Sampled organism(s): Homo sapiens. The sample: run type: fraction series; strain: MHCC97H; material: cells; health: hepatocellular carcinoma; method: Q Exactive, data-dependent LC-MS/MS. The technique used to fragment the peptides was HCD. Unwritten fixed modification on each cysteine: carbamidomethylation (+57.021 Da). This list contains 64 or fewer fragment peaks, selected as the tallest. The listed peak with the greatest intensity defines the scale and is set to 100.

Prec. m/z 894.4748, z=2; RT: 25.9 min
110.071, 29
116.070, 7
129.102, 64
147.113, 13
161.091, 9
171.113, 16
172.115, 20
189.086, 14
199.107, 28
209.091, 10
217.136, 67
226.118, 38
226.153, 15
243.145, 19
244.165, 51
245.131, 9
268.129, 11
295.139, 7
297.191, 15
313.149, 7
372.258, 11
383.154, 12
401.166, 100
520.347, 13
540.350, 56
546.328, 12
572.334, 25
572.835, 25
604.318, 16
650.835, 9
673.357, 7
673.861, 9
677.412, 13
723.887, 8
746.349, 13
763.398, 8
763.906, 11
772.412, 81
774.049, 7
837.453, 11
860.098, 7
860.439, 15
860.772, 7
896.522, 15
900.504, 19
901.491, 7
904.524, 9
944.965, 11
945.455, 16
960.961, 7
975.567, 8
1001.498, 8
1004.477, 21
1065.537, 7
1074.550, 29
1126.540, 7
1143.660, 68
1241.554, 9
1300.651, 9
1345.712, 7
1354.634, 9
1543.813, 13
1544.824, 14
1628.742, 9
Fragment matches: y1 at 147.113; y2 at 244.165; y3 at 372.258; y5 at 540.350; y6 at 677.412; y8 at 904.524; y9 at 975.567; y11 at 1143.660; y11(2+) at 572.334; y13 at 1345.712; y13(2+) at 673.357; y14(2+) at 723.887; y15 at 1543.813; y15(2+) at 772.412; b2 at 245.131; y1-H2O at 129.102; y2-H2O at 226.153; y15-H2O(2+) at 763.398; a2 at 217.136; internal TS-CO at 161.091; internal PT-CO at 171.113; internal TS at 189.086; internal PT at 199.107; internal PAK at 297.191; internal PTSD at 401.166; internal PAANLH at 604.318; Imm-H at 110.071; y11(2+) M+1 at 572.835; y13(2+) M+1 at 673.861; y15-H2O(2+) M+1 at 763.906; y15 M+1 at 1544.824
Leading candidate: MIPTSDPAANLHPAKPK (firm)
Monoisotopic mass: 1786.9400 Da; Mass error: -2.8 ppm; Share of listed intensity explained: 67%; Bond coverage: 11 of 16; Residues whose order the peaks leave open: M1-I2, S5-D6, P7-A8, N10-L11, P13-A14